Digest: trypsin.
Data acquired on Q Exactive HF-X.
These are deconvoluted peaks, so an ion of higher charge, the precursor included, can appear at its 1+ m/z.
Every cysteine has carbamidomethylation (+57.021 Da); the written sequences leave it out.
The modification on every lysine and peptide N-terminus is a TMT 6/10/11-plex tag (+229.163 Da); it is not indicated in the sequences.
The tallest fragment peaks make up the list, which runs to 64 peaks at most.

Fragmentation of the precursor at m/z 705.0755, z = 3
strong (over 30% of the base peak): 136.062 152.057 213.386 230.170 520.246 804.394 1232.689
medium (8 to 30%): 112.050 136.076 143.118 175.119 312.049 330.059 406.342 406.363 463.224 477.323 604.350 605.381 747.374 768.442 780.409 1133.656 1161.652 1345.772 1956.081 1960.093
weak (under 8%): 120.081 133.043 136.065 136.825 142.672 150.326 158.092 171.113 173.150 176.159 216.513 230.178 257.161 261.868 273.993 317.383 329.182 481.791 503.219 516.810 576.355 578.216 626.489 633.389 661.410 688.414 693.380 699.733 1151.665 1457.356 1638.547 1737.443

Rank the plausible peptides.
SSKAEAEALYQTK
How sure: very high

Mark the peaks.
136.076 -> immonium Y; 230.170 -> intact tag; 477.323 -> y2; 516.810 -> b6++; 605.381 -> y3; 768.442 -> y4; 1133.656 -> a7; 1161.652 -> b7; 1232.689 -> b8; 1345.772 -> b9

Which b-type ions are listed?
b6, b7, b8 and b9.

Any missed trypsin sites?
missed=1; after K3.

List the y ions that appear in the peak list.
y2, y3 and y4.

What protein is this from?
Keratin, type II cytoskeletal 78 (KRT78, Q8N1N4), residues 295 to 307.